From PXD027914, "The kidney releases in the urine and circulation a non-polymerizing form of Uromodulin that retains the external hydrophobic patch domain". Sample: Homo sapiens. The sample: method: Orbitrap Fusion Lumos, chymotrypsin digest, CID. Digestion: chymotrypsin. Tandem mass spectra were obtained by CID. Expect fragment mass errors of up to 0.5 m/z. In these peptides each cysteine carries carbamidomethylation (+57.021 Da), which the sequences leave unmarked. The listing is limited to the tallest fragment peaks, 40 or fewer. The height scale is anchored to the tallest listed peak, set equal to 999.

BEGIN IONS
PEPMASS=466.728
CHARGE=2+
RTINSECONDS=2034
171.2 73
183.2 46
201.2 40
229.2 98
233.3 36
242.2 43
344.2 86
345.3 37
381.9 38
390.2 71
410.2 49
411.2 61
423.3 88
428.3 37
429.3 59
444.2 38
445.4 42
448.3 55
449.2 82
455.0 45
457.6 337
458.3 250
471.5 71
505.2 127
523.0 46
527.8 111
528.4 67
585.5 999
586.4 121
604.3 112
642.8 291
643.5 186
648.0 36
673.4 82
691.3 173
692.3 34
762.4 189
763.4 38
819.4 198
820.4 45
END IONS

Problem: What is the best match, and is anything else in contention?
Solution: IGASVDSHF
Match probability: 99%
Also possible: none close

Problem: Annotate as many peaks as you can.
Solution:
| m/z | ion |
|---|---|
| 457.6 | parent-H2O^2+ |
| 819.4 | y8 |
| 762.4 | y7 |
| 691.3 | y6 |
| 505.2 | y4 |
| 604.3 | y5 |
| 673.4 | y6-H2O |
| 171.2 | b2 |
| 390.2 | y3 |
| 820.4 | y8 M+1 |
| 242.2 | b3 |
| 763.4 | y7 M+1 |
| 381.9 | y7^2+ |
| 428.3 | b5 |
| 692.3 | y6 M+1 |

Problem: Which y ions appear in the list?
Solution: y3, y4, y5, y6, y7 and y8.

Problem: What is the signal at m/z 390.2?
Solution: m/z 390.2 is assigned as y3, that is, the last 3 residues (SHF), charge 1+.

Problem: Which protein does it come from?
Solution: Peroxiredoxin-1 (PRDX1, Q06830), residues 74 to 82.